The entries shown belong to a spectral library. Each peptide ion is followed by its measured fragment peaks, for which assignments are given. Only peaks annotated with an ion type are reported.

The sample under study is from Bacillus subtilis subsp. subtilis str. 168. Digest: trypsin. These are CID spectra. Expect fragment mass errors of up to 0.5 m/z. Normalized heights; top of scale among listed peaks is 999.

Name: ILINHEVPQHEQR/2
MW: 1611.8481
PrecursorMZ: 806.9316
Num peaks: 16
227.2 74 b2+
303.2 100 y2+
637.3 237 y10++
750.4 119 y12++
794.5 999 y6+
795.5 216 y6+ isotope
798.8 246 precursor-NH3++
819.6 35 b7+
893.7 454 y7+
894.6 99 y7+ isotope
1022.6 307 y8+
1023.4 184 y8+ isotope
1159.7 335 y9+
1181.8 63 b10+
1273.9 53 y10+
1438.8 34 b12+
P(correct): 99%

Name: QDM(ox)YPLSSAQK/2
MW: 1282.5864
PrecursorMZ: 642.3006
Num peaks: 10
373.0 104 b3-H2O+
433.2 195 y4+
520.4 374 y5+
536.3 136 b4-H2O+
537.2 315 b4-NH3+
554.2 144 b4+
634.3 188 b5-NH3+
730.4 999 y7+
764.4 130 b6+
1138.7 291 y10-NH3+
P(correct): 99%

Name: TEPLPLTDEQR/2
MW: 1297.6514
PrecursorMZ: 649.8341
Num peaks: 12
231.1 33 b2+
430.0 53 y7++
441.3 66 b4+
442.3 14 b4+ isotope
529.4 233 y4-H2O+
530.5 17 y4-H2O+ isotope
534.9 999 y9++
630.5 20 y5-H2O+
858.5 264 y7+
859.5 115 y7+ isotope
1068.7 104 y9+
1069.6 74 y9+ isotope
P(correct): 99%